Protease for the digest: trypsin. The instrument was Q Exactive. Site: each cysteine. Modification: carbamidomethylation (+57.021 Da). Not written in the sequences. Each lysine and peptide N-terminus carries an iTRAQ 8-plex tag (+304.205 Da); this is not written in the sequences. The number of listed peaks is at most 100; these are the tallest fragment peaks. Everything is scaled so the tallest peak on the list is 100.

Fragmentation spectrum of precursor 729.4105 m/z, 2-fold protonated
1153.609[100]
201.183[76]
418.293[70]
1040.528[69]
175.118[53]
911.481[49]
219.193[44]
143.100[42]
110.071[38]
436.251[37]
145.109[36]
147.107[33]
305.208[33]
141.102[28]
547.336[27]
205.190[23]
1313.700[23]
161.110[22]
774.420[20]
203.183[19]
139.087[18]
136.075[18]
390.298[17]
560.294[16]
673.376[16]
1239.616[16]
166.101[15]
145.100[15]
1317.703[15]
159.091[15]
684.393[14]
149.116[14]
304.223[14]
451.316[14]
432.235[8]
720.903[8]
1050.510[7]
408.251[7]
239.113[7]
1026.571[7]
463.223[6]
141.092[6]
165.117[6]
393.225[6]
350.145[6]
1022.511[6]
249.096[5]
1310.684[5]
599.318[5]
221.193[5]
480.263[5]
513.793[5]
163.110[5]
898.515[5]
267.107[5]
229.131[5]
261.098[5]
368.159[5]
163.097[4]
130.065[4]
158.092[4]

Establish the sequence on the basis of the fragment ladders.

Precursor neutral mass is 1456.806 Da (m/z 729.4105, charge state 2+).

y series read C-terminus first; origin at water plus a proton (19.018):
y1 175.118: +156.100 = R
y3 432.235: +257.117 = perhaps A + W, or E + Q (order unknown)
y4 560.294: +128.059 = Q
y5 673.376: +113.082 = L/I
y6 774.420: +101.044 = T
y7 911.481: +137.061 = H
y8 1040.528: +129.047 = E
Difference between MH+ and the last y ion: 417.29 = L/I with the terminal +304.21

b series, read from the N-terminus, starting from a proton (1.007):
b1 418.293: +417.286 = L/I with the terminal +304.21
b2 547.336: +129.043 = E
b3 684.393: +137.057 = H
b5 898.515: +214.122 = perhaps L/I + T (order unknown)
b6 1026.571: +128.056 = Q
MH+ less water exceeds the last b ion by 413.23, corresponding to a gap, not read here

Sequence with mass gaps: LEHTLQ[257.117 Da]R. Mass does not tell L from I, so L stands for either.

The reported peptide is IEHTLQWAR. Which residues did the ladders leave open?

- WA: calculated 257.116, observed 257.117
Calculated mass 1456.809 Da; observed 1456.806 Da.

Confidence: almost certain, 98%
Marked peaks:
ion	m/z
H immonium	110.07
y1-NH3	158.09
W immonium	159.09
y1	175.12
y2-NH3	229.13
cleaved tag	305.21
a1	390.30
b4²⁺	393.23
b1	418.29
y3	432.24
b6²⁺	513.79
b2	547.34
y4	560.29
y5	673.38
b3	684.39
precursor-NH3²⁺	720.90
y6	774.42
b5	898.52
y7	911.48
y8-H2O	1022.51
b6	1026.57
y8	1040.53